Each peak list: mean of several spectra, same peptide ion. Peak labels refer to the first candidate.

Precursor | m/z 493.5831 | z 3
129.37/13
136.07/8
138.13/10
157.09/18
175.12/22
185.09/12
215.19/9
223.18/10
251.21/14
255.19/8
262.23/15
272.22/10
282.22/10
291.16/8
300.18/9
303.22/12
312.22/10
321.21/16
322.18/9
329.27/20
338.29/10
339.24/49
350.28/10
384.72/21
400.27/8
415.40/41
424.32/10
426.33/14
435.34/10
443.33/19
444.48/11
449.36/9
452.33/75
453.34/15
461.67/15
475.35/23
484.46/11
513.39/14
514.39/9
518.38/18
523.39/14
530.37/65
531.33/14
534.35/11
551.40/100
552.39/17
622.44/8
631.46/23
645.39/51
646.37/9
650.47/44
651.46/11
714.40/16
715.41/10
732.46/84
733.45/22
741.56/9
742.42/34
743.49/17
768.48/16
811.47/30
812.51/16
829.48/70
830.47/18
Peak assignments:
* 175.12 = y1
* 272.22 = y2
* 329.27 = y3
* 443.33 = y4
* 530.37 = y5
* 645.39 = y6
* 732.46 = y7
* 829.48 = y8
* 415.40 = y8(2+)
* 339.24 = b3
* 452.33 = b4
* 551.40 = b5
* 650.47 = b6
* 475.35 = b9(2+)
* 255.19 = y2-NH3
* 312.22 = y3-NH3
* 426.33 = y4-NH3
* 321.21 = b3-H2O
* 435.34 = b4-NH3
* 534.35 = b5-NH3
* 424.32 = a4
* 523.39 = a5
* 622.44 = a6
* 453.34 = b4+i
* 531.33 = y5+i
* 552.39 = b5+i
* 646.37 = y6+i
* 651.46 = b6+i
* 733.45 = y7+i
* 830.47 = y8+i
Peptide candidates:
#1 NSHIVVPSDSNGPR | 0.99
PTMs: none
Elemental formula: C61H99N21O22
Theoretical neutral mass: 1477.7274 Da
Share of listed intensity explained: 65%

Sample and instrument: Taxonomy: Zea mays. Fragmentation technique: HCD. Fragments were measured at unit resolution, so match them within 0.5 m/z.